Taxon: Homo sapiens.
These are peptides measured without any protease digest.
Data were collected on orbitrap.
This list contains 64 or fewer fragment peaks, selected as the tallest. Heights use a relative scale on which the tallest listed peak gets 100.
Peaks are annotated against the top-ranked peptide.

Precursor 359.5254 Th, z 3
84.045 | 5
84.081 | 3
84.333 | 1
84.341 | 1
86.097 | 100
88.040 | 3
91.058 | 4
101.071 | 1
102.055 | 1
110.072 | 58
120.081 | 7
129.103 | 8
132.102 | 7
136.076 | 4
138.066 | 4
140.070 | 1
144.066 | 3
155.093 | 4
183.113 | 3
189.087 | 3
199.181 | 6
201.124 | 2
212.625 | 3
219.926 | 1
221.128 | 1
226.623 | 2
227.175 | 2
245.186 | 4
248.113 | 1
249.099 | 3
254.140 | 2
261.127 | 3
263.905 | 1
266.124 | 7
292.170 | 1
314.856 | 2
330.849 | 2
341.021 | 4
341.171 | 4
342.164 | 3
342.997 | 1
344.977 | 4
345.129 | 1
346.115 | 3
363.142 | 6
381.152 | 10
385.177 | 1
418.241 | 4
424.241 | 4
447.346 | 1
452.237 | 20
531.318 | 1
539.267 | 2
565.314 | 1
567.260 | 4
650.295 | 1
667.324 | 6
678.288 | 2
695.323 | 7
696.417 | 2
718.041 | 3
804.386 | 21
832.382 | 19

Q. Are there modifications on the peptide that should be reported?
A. No modification to report.

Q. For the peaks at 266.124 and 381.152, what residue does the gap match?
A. Observed difference: 115.028. Matching residue: aspartate (D). Residue mass: 115.027.

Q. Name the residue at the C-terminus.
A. The residue is leucine or isoleucine (L/I).

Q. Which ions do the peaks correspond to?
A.
Imm-Q-NH3: 84.045
Imm-L/I: 86.097
Imm-D: 88.040
Imm-Q: 101.071
Imm-H: 110.072
y1: 132.102
y2-H2O: 227.175
y2: 245.186
b2-H2O: 248.113
b2-NH3: 249.099
b2: 266.124
b3-H2O: 363.142
b3: 381.152
int. SRAH: 452.237
a6: 667.324
b6: 695.323
y6: 696.417
a7: 804.386
b7: 832.382

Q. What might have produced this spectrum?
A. HQDSRAHLL 99%

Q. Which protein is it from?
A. Transmembrane protein 39A (TMEM39A, Q9NV64), residues 203 to 211.

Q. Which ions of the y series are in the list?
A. y1, y2 and y6.

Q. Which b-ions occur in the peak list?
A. b2, b3, b6 and b7.

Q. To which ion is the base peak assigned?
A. Peak m/z 86.097 -> Imm-L/I: the immonium ion of leucine or isoleucine.